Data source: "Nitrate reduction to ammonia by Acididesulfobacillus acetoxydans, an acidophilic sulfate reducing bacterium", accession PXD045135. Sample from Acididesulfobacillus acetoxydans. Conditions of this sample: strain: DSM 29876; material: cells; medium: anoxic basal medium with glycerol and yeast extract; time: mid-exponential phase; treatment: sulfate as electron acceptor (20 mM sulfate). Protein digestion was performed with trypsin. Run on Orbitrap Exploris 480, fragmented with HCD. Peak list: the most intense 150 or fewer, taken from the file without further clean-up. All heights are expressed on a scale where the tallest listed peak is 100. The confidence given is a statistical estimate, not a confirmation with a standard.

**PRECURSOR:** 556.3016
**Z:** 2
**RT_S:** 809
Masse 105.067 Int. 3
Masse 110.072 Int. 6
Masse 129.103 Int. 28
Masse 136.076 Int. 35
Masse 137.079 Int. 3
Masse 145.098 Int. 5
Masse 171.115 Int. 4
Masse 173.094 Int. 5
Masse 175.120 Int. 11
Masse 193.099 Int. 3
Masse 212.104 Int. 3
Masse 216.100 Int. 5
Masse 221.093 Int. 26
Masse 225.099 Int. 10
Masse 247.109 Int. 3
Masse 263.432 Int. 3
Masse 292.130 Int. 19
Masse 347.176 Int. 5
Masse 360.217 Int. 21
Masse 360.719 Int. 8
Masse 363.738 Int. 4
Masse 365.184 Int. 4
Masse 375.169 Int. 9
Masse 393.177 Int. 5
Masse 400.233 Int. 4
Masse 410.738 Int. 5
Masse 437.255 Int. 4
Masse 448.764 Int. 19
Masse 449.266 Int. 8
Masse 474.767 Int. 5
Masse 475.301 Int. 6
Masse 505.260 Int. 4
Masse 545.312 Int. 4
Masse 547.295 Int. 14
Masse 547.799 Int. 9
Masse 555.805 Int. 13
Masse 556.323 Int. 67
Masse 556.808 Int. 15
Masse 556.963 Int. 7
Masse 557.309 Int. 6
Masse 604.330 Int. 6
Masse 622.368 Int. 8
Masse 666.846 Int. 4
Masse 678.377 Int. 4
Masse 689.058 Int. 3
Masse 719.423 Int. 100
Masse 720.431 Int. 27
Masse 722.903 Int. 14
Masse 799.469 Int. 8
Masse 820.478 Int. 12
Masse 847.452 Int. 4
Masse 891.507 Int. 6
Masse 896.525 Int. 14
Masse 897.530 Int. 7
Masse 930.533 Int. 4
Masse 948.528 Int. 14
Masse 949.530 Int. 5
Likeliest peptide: YGATPFATKR
Posterior probability: 0.99
Formula: C51H78N14O14 | Bond coverage: 7 of 9 | Source protein: Uncharacterized protein (DEACI_0266, A0A8S0X2Z7) | Position in protein: 255-264 | Precursor neutral mass: 1110.589 Da | Specificity: one end was not made by the enzyme
Fragment matches: 719.42 y6, 136.08 Y immonium, 720.43 y6 isotope, 221.09 b2, 360.22 y6++, 292.13 b3, 948.53 y9, 547.30 parent-H2O++, 820.48 y7, 175.12 y1, 547.80 parent-H2O++ isotope, 375.17 b4-H2O, 360.72 y6++ isotope, 622.37 y5, 475.30 y4, 891.51 y8, 410.74 y7++, 949.53 y9 isotope, 173.09 internal-AT, 145.10 internal-AT-CO, 474.77 y9++, 393.18 b4, 365.18 a4, 545.31 internal-PFATK, 437.26 y8-H2O++, 193.10 a2, 137.08 Y immonium isotope